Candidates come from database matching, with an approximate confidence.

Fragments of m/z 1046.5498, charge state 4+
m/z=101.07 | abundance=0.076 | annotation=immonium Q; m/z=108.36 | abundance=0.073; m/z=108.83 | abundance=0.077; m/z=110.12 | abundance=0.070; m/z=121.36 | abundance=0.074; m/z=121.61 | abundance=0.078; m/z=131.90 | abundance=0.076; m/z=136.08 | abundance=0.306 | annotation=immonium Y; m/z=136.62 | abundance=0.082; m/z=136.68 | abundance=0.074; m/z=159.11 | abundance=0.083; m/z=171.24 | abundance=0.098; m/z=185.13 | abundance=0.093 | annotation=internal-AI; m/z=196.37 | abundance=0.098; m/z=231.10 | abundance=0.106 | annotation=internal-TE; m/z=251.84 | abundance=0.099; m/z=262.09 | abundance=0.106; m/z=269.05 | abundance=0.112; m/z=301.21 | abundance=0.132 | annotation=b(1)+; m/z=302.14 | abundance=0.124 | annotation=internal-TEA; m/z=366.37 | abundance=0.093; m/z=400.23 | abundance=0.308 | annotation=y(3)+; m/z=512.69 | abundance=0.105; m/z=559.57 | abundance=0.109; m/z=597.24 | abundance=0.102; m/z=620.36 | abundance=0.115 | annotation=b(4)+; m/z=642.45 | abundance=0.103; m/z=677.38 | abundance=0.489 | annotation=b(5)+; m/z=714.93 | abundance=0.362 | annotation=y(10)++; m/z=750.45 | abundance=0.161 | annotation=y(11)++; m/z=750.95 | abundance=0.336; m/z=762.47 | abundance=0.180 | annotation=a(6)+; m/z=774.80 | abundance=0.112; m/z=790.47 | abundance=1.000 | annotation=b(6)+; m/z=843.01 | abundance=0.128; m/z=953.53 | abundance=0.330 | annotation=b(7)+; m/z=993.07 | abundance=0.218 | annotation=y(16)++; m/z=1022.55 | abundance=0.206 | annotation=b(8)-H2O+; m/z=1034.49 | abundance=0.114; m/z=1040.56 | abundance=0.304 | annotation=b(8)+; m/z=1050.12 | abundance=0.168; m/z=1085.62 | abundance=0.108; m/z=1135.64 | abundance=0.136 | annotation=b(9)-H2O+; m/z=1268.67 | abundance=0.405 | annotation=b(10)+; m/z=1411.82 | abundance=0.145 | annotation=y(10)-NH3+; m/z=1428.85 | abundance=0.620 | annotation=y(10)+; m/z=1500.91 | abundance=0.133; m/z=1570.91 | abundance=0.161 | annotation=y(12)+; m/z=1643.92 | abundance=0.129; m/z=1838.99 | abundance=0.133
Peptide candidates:
1. (+229.16)-ATFAGLYSLDMGEEGDQAITEALAAPSQFVLK(+229.16)PQR (confidence 0.90)
Chemical formula: C181[13C]8H298N44[15N]2O58S
Explained intensity: 66%
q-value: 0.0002
Protein: Glutathione synthetase (GSS, A0ABI8A7W8)
Location: 333-367
Taxon: Felis catus
Measured neutral mass: 4182.170 Da
Order taken from the database: T2-A4, L9-D10, M11-I19, T20-L23, P26-K32, P33-R35

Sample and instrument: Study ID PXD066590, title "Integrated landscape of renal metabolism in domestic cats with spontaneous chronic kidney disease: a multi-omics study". The sample analysed here came from Felis catus. Experimental condition: material: kidney medulla. Peptides were produced with trypsin as the protease. Instrument used: Orbitrap Fusion Lumos.